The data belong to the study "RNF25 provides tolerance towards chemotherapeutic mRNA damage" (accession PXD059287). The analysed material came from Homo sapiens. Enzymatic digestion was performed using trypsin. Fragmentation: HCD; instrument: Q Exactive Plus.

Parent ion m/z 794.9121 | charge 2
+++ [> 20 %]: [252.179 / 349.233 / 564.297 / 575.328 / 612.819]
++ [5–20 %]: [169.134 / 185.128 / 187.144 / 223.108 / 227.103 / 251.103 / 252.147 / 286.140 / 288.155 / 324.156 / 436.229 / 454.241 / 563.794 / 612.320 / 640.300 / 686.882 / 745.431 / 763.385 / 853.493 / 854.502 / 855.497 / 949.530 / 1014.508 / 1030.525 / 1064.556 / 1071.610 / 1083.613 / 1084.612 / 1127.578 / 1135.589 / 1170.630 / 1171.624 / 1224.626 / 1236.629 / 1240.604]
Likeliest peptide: TDK(+8)TADGFAVPEPPK(+8) [99%]
Modifications: a heavy SILAC label on K3 and a heavy SILAC label on K15 | Chemical formula: C58[13C]12H109N13[15N]4O24 | Calculated mass: 1587.8115 Da | Matched intensity: 53% | Bond coverage: 9 of 14 | Source protein: ATP-dependent RNA helicase DDX42 (DDX42, Q86XP3) | Protein's organism: Homo sapiens | Neutral mass: 1587.810 Da | Order not shown by the fragments: T1-D2, G7-F8, A9-V10, P11-E12, P14-K15
Fragment assignments: 227.103 (internal-PE) | 252.179 (y2) | 324.156 (internal-PEP) | 349.233 (y3) | 436.229 (b4-H2O) | 454.241 (b4) | 575.328 (y5) | 640.300 (b6) | 686.882 (y13++) | 745.431 (y7) | 949.530 (y9) | 1014.508 (b10) | 1064.556 (y10) | 1135.589 (y11) | 1236.629 (y12) | 1240.604 (b12)